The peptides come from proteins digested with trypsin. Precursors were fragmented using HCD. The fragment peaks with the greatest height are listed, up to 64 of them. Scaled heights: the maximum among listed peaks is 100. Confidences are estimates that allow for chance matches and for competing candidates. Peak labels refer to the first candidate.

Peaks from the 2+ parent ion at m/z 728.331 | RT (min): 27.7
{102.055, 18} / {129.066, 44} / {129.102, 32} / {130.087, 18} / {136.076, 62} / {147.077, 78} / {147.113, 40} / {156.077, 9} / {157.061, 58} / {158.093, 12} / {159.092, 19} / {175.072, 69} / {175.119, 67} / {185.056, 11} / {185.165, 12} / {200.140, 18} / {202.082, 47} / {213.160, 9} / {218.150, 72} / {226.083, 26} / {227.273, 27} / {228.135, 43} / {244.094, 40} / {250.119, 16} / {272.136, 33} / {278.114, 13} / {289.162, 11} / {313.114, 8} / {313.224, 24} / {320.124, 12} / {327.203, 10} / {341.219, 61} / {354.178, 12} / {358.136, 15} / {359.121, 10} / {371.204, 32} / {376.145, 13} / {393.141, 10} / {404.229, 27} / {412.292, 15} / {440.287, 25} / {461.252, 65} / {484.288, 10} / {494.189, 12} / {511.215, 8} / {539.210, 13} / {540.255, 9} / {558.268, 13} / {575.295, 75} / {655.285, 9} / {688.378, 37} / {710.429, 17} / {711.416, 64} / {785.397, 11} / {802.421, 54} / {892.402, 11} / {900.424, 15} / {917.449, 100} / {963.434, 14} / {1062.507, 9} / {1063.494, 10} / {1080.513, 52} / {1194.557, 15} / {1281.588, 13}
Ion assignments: y1-H2O 129.102, y1-NH3 130.087, imm. Y 136.076, a2 147.077, y1 147.113, b2-H2O 157.061, imm. W 159.092, b2 175.072, y2-H2O 200.140, internal-SN 202.082, y2 218.150, internal-NL 228.135, b3-H2O 244.094, internal-NY-CO 250.119, internal-NY 278.114, b4-H2O 358.136, b4-NH3 359.121, b4 376.145, internal-NYD 393.141, y3 404.229, y4 461.252, a5 511.215, b5 539.210, y5-NH3 558.268, y5 575.295, y6 688.378, y7-NH3 785.397, y7 802.421, y8-NH3 900.424, y8 917.449, y9-H2O 1062.507, y9-NH3 1063.494, y9 1080.513, y10 1194.557, y11 1281.588
Proposed sequence: SSSNYDNLNGWAK [confident, 99%]
PTMs: none
Chemical formula: C62H90N18O23
Theoretical neutral mass: 1454.6426 Da
Matched intensity: 66%
Cleavages seen: 11 of 12
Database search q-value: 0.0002
Observed mass: 1454.647 Da
Order taken from the database: none